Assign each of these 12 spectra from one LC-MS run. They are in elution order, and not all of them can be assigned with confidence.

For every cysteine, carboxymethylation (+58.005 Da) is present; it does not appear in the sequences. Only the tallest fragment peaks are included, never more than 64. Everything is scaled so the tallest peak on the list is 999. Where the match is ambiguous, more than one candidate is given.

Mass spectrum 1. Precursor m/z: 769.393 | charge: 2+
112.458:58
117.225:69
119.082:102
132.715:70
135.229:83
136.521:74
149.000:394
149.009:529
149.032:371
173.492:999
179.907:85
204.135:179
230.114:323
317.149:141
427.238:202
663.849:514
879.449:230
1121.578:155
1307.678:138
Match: TQSVEITKTDTEGK as its M+1 isotope
Certainty: 90%
Formula: C63H109N17O27
Precursor neutral mass: 1536.771 Da (M+1 peak)
Order taken from the database: T1-Q2, E5-I6, T7-E12, G13-K14
Explained peaks: 230.114 b2; 879.449 y8; 204.135 y2; 1121.578 y10; 317.149 b3; 1307.678 y12

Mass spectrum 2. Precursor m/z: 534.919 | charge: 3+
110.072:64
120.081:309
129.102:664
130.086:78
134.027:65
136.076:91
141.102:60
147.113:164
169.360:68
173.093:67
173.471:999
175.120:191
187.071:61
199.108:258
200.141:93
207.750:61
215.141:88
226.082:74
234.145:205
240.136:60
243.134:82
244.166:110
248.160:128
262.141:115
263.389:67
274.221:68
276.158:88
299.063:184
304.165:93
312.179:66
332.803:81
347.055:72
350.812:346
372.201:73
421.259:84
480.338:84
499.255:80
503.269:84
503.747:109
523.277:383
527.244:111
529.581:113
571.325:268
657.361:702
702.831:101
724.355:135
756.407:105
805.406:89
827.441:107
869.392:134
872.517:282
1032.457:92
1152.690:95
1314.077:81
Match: KTNNIFCSNPNHR
Certainty: 90%
Formula: C66H103N23O22S
Precursor neutral mass: 1601.735 Da
Order taken from the database: K1-I5, F6-C7, S8-N9, P10-N11
Explained peaks: 523.277 y4; 120.081 imm. F; 571.325 b5; 175.120 y1; 724.355 y6; 262.141 y4++; 312.179 y2; 110.072 imm. H

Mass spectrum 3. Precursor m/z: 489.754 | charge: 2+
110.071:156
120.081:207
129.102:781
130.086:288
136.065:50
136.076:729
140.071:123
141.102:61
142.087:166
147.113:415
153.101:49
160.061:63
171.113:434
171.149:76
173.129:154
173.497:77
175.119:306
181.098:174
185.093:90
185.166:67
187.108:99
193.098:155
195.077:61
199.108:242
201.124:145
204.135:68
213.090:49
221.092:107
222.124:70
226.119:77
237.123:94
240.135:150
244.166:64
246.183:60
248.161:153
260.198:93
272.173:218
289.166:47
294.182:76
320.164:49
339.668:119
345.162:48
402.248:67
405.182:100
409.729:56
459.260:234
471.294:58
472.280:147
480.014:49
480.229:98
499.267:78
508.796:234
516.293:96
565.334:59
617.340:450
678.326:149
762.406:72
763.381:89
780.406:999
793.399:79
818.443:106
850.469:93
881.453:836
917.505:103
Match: no peptide assigned
Precursor neutral mass: 977.493 Da

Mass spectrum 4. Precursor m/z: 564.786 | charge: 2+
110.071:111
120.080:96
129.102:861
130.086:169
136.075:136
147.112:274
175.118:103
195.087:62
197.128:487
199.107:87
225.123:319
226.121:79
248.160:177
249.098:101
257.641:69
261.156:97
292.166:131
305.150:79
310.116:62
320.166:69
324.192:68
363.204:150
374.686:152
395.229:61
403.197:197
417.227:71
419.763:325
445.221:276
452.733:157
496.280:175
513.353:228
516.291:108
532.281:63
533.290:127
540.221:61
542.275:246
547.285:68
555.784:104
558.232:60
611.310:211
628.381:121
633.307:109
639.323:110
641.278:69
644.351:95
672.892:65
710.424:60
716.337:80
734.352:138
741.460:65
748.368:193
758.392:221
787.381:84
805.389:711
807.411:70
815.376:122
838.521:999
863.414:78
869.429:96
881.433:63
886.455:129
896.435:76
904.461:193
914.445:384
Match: not identified
Precursor neutral mass: 1127.557 Da

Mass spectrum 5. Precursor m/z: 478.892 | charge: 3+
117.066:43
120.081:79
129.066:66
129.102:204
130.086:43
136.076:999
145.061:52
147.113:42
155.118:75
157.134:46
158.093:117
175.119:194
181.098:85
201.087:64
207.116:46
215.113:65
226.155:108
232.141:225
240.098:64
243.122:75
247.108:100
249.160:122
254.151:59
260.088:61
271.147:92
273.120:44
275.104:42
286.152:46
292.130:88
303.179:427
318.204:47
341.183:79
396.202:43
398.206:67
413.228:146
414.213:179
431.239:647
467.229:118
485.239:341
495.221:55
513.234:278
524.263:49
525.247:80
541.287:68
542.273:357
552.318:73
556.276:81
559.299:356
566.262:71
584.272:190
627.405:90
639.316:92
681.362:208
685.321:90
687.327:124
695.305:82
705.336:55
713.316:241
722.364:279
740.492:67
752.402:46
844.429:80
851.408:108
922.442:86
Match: not identified
Precursor neutral mass: 1433.654 Da

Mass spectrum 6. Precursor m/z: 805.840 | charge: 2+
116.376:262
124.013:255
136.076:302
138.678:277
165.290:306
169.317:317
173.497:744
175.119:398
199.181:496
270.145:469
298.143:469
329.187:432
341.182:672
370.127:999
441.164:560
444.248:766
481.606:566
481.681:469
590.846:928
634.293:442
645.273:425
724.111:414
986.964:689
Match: unknown
Precursor neutral mass: 1609.665 Da

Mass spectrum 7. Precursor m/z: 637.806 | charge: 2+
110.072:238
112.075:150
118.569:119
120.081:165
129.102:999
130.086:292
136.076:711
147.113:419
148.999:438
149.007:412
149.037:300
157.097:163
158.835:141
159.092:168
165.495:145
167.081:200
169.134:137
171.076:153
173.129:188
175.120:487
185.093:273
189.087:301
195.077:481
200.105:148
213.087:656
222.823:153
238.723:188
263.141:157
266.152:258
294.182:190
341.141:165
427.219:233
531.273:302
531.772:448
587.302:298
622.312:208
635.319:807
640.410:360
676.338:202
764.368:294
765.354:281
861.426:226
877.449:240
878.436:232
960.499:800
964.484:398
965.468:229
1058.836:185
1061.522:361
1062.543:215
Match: no peptide assigned
Precursor neutral mass: 1273.597 Da

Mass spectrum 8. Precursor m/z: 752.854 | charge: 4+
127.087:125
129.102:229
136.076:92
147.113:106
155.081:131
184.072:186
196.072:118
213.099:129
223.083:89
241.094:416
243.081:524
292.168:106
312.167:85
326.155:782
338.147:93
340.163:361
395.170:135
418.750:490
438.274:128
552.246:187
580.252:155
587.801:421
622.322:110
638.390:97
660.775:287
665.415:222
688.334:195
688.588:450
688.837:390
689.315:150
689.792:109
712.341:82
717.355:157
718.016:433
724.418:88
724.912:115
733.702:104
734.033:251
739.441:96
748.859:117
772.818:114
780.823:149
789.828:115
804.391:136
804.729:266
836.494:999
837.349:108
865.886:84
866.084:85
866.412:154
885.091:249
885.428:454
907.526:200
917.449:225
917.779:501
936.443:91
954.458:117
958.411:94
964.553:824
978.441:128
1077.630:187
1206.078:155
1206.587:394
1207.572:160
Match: not identified
Precursor neutral mass: 3007.387 Da

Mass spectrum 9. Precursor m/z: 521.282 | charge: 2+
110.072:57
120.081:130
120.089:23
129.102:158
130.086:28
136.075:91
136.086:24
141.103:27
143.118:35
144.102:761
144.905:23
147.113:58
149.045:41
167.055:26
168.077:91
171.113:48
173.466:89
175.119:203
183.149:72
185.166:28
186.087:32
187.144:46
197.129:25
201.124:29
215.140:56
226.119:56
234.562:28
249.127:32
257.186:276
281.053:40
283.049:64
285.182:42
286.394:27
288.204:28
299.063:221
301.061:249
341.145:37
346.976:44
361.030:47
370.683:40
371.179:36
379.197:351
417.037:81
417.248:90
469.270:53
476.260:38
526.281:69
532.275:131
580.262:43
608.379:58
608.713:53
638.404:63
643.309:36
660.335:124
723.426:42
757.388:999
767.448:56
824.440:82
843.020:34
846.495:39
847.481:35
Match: no reliable match
Precursor neutral mass: 1040.549 Da

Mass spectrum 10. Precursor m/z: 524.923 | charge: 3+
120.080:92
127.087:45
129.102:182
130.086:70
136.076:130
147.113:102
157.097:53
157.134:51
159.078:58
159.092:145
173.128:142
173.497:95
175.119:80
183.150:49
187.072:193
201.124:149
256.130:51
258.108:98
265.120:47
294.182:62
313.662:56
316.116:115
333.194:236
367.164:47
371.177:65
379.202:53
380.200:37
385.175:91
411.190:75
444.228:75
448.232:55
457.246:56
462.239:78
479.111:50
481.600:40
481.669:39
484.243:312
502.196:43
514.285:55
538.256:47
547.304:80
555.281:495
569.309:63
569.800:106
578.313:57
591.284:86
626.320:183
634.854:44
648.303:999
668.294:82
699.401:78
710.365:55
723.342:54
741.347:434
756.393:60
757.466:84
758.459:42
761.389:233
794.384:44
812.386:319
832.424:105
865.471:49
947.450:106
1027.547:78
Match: unknown
Precursor neutral mass: 1571.747 Da

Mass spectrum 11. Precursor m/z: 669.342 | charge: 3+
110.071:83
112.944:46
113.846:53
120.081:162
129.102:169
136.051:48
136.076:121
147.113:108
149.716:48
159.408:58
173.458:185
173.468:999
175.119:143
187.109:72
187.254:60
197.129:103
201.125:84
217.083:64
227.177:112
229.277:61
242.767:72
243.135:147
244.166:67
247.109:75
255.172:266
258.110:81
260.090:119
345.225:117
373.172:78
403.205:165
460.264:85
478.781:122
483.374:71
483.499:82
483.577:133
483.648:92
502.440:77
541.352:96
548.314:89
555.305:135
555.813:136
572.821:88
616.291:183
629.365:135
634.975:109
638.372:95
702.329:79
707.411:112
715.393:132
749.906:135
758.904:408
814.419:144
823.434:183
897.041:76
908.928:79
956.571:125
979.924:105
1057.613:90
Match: unassigned
Precursor neutral mass: 2005.004 Da

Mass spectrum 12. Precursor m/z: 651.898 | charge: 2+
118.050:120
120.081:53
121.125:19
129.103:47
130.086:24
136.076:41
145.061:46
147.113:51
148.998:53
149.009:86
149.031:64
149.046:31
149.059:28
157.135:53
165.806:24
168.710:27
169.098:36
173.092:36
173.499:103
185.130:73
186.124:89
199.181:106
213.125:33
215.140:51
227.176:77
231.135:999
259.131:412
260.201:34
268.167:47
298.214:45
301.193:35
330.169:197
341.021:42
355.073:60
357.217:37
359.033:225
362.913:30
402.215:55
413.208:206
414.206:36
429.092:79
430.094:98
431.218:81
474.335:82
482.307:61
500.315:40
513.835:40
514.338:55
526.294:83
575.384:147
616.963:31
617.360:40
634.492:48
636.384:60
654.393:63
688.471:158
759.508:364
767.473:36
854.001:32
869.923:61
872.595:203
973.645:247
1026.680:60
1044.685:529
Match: unassigned
Precursor neutral mass: 1301.781 Da

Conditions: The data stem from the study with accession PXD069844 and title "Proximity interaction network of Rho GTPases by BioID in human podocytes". Source species: Homo sapiens. Experimental condition: material: immortalized podocytes, streptavidin pulldown; treatment: BioID bait Cdc42; genotype: wild type. The digest was prepared with trypsin. Instrument = Orbitrap Fusion.